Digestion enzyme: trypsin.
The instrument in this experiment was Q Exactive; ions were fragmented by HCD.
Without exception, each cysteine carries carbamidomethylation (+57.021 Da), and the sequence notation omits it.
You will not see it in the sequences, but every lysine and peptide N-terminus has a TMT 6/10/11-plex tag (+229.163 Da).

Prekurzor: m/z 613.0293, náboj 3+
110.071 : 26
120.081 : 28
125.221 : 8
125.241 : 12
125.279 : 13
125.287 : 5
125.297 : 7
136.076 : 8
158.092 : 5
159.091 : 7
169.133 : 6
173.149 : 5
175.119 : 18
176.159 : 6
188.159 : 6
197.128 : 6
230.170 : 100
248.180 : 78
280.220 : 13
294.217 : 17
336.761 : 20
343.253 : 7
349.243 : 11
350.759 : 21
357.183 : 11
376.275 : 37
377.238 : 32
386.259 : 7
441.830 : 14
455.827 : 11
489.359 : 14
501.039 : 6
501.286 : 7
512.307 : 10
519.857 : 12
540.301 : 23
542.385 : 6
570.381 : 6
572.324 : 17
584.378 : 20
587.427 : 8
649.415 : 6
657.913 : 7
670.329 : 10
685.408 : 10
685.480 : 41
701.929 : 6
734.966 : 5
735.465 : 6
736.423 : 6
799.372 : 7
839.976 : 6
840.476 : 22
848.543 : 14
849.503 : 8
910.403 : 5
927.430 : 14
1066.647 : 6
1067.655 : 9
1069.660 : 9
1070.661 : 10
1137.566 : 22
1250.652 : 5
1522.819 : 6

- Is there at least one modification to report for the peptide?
  Modifications to report: none.

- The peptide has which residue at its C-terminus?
  Arginine [R].

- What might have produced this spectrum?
  KLPIQEFSFNR, 0.99

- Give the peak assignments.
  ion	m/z
immonium F	120.081
y1-NH3	158.092
y1	175.119
whole tag	230.170
b1(2+)	294.217
b2(2+)	350.759
b4(2+)	455.827
b5(2+)	519.857
b6(2+)	584.378
b1	587.427
b7(2+)	657.913
y5	670.329
y6	799.372
y7-NH3	910.403
y7	927.430
y9	1137.566
y10	1250.652

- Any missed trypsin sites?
  missed=1; after K1.

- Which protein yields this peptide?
  Flap endonuclease 1 (fen1, A0A8C4YY27), residues 201 to 211.

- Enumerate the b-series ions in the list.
  b1, b2, b4, b5, b6 and b7.